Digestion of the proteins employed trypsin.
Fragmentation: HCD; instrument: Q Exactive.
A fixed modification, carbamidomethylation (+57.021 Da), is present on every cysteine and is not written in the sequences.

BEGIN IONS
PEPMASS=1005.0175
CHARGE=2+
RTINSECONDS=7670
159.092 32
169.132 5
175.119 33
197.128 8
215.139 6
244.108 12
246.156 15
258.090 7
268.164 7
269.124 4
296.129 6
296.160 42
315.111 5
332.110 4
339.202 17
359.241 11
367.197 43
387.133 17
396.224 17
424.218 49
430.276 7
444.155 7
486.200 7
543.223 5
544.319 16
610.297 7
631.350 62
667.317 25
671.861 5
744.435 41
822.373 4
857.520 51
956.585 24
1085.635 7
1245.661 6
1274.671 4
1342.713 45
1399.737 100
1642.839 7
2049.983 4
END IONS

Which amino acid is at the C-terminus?
Arginine [R].

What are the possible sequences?
(-17.03)-QLAAGWGPCEVLLSNALAR - 0.99

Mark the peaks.
y1 175.119 | y2 246.156 | y3 359.241 | y4 430.276 | y5 544.319 | y6 631.350 | y7 744.435 | y8 857.520 | y9 956.585 | y10 1085.635 | y11 1245.661 | y12 1342.713 | y12(2+) 671.861 | y13 1399.737 | y15 1642.839 | b3 296.160 | b4 367.197 | b5 424.218 | b6 610.297 | b7 667.317 | a2 197.128 | a3 268.164 | a4 339.202 | a5 396.224 | int. GW 244.108 | int. PC 258.090 | int. GPC 315.111 | int. PCE 387.133 | int. GPCE 444.155 | int. PCEV 486.200 | imm W 159.092

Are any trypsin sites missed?
Count: 0.

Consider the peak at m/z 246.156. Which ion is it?
At m/z 246.156: y2, corresponding to the last 2 residues (AR), charge 1+.